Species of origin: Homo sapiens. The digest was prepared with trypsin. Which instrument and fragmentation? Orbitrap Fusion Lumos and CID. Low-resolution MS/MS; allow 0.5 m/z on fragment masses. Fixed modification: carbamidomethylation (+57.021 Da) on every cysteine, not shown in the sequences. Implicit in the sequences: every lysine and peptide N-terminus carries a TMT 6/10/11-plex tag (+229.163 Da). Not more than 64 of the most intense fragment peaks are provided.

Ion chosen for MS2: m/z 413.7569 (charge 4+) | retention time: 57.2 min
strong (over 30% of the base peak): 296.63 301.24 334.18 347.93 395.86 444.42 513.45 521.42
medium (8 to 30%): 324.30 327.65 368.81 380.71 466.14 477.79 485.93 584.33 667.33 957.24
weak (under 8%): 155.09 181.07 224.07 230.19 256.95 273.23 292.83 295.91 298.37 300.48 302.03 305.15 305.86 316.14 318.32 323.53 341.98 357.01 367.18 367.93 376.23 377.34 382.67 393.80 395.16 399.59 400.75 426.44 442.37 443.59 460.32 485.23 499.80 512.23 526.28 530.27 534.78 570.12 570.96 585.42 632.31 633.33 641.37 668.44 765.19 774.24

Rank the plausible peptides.
ALVAT(+79.97)PGKK
Assignment confidence: almost certain

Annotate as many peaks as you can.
{"y4^2": 444.42, "y4^3": 296.63, "b5-H3PO4^2": 334.18, "b1": 301.24, "b3": 513.45, "y3^2": 395.86, "y6-H3PO4^2": 521.42, "y5-H3PO4^3": 324.30, "y5-H3PO4^2": 485.93, "y6^3": 380.71, "b4": 584.33, "b5-H3PO4 or y8-H2O^2": 667.33, "y1": 376.23, "y2^2": 367.18, "y5^3": 357.01, "b4^2": 292.83, "a3": 485.23, "a1": 273.23, "b4+i": 585.42, "b6-H3PO4^2": 382.67, "b7^2": 460.32, "y1+i": 377.34}